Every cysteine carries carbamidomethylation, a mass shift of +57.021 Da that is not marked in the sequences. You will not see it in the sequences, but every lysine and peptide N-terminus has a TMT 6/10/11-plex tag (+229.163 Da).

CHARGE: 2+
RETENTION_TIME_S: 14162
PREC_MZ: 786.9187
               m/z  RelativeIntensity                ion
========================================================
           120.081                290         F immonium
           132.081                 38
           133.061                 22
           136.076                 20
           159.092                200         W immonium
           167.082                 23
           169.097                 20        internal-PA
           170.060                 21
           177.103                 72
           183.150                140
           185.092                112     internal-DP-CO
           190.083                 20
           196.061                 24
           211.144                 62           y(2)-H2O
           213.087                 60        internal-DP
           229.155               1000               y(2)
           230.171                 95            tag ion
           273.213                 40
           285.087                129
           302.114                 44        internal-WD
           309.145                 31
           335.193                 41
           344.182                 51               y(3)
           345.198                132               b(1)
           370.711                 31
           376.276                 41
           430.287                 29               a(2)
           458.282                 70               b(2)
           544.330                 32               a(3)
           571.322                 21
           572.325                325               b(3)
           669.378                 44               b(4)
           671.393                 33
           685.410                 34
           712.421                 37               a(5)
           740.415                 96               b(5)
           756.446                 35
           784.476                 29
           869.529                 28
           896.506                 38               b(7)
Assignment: DLNPAVGFWDPL
ID confidence: confident, 99%
Chemical formula: C72[13C]4H110N15[15N]O20
Monoisotopic mass: 1571.8187 Da
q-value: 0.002
Order taken from the database: V6-G7, F8-W9, P11-L12

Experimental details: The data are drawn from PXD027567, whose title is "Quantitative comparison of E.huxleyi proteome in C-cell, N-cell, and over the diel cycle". Species of origin: Emiliania huxleyi. The protease here was trypsin. Acquisition: HCD on Q Exactive HF.